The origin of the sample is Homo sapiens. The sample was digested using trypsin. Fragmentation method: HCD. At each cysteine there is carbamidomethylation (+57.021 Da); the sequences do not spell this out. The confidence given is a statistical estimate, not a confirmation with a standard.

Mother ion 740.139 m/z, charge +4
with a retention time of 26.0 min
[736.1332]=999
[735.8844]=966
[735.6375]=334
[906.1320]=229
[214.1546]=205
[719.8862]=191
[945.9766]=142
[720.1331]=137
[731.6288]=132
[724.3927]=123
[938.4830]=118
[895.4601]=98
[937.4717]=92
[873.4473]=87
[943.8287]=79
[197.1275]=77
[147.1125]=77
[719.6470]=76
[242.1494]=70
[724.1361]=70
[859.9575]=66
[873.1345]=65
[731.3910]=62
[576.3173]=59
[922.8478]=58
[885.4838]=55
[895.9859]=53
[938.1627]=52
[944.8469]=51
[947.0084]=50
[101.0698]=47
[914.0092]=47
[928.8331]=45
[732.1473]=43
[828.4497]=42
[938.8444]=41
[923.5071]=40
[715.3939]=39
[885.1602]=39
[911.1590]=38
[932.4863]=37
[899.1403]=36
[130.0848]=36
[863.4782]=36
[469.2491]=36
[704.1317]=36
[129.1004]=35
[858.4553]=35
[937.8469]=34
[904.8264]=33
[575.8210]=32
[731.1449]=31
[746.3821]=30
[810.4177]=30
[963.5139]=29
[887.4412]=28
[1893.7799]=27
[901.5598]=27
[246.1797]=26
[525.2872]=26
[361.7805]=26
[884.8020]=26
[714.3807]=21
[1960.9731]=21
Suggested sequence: QLVAREQEITAVQARM(+15.99)QASYREHVK (0.90)
Formula: C125H209N41O40S; Calculated monoisotopic mass: 2956.5301 Da; Explained intensity: 65%; Protein match: Ribosome-binding protein 1 (RRBP1, Q9P2E9); Residues: 747-771; Measured neutral mass: 2956.527 Da; Stretches of unproven order: V3-I9, A14-H23
Fragment ions: 147.1125: y1, 246.1797: y2, 746.3821: y12++, 810.4177: y13++, 859.9575: y14++, 895.4601: y15++, 945.9766: y16++, 906.1320: y23+++, 943.8287: y24+++, 242.1494: b2, 129.1004: y1-H2O, 130.0848: y1-NH3, 714.3807: y12-CH4SO++, 937.4717: b8-NH3, 469.2491: b8-NH3++, 525.2872: b9-H2O++, 575.8210: b10-H2O++, 576.3173: b10-NH3++, 101.0698: a1, 214.1546: a2, 724.1361: p-CH4SO++++, 735.6375: p-H2O++++, 735.8844: p-NH3++++, 724.3927: p-CH4SO++++ isotope, 736.1332: p-NH3++++ isotope